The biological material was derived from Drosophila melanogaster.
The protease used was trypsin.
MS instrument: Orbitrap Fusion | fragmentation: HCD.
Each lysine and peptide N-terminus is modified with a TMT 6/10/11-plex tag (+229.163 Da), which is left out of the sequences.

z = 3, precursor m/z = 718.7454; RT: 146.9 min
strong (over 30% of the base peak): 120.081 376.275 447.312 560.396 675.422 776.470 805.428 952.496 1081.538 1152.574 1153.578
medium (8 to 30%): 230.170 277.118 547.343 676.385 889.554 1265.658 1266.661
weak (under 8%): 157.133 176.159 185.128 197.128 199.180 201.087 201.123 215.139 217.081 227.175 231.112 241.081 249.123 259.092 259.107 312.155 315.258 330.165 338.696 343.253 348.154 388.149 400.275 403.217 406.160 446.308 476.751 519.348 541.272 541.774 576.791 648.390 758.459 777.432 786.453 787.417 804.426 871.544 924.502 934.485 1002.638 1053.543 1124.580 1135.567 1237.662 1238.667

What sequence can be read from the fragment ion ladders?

The neutral mass is 2153.214 Da for the 3+ precursor at m/z 718.7454.

Beginning at water plus a proton (19.018), read the y ions from the C-terminus:
y1 376.275: +357.257 = K(+229.16)
y2 447.312: +71.037 = A
y3 560.396: +113.084 = L/I
y4 675.422: +115.026 = D
y5 776.470: +101.048 = T
y6 889.554: +113.084 = L/I
y7 1002.638: +113.084 = L/I
From the end of the y ladder to the whole peptide (MH+): 1151.58 = a gap, left open

Reading the b ions from the N-terminus, with a proton (1.007) as the start:
b1 343.253: +342.246 = L/I with the terminal +229.16
b2 400.275: +57.022 = G
b3 547.343: +147.068 = F
b4 676.385: +129.042 = E
b5 805.428: +129.043 = E
b6 952.496: +147.068 = F
b7 1081.538: +129.042 = E
b8 1152.574: +71.036 = A
b9 1265.658: +113.084 = L/I

LGFEEFEALLTDIAK, calculated mass 2153.203 Da, is the peptide that was matched. Telling L from I takes more than these masses.

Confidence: 0.90
Labelled peaks:
immonium F 120.08
internal AL-CO 157.13
internal AL 185.13
internal LT-H2O 197.13
internal LL-CO 199.18
internal EA 201.09
internal LT 215.14
internal TD 217.08
internal LL 227.18
whole tag 230.17
internal EE-H2O 241.08
internal FE-CO 249.12
internal EE 259.09
internal FE-H2O 259.11
internal FE 277.12
internal LTD-H2O 312.16
a1 315.26
internal LTD 330.17
b1 343.25
internal FEA 348.15
y1 376.28
internal FEE-H2O 388.15
b2 400.28
internal FEE 406.16
y2 447.31
a3 519.35
b3 547.34
y3 560.40
a4 648.39
y4 675.42
b4 676.39
y5-H2O 758.46
y5 776.47
a5 777.43
b5-H2O 787.42
b5 805.43
y6-H2O 871.54
y6 889.55
a6 924.50
b6-H2O 934.49
b6 952.50
y7 1002.64
a7 1053.54
b7 1081.54
a8 1124.58
b8 1152.57
b8 13C 1153.58
a9 1237.66
a9 13C 1238.67
b9 1265.66
b9 13C 1266.66